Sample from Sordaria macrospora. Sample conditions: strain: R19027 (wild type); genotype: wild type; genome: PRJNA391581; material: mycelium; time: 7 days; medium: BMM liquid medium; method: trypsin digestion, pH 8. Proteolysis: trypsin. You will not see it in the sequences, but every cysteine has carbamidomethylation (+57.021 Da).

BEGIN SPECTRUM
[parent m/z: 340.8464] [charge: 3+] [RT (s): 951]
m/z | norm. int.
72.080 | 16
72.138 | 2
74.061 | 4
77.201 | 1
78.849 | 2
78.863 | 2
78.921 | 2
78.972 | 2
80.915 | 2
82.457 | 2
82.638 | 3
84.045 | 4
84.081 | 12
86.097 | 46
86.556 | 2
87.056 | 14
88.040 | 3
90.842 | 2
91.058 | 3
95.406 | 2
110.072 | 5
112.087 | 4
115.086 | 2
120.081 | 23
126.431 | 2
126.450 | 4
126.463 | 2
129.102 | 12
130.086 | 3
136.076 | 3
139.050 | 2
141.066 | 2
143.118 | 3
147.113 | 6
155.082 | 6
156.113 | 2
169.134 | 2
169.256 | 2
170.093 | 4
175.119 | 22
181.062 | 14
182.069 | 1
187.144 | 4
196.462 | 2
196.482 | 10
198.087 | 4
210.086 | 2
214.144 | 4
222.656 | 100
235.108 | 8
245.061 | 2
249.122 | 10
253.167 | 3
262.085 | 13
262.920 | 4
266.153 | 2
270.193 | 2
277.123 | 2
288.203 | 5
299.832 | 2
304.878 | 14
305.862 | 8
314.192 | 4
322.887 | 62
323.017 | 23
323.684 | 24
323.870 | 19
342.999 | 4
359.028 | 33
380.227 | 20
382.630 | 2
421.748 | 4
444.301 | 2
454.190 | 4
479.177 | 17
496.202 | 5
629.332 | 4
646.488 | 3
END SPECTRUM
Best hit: NM[+15.9949]ISDLRR, leaning
Observed mass: 1019.517 Da
Identified fragments: 175.12 -> y_1; 444.30 -> y_3; 222.66 -> y_3(2+); 323.68 -> y_5(2+); 380.23 -> y_6(2+); 262.09 -> b_2; 314.19 -> y_2-17; 214.14 -> y_3-17(2+); 629.33 -> y_5-17; 198.09 -> b_2-64; 245.06 -> b_2-17; 87.06 -> a_1; 86.10 -> imm L/I; 88.04 -> imm D; 112.09 -> imm R-17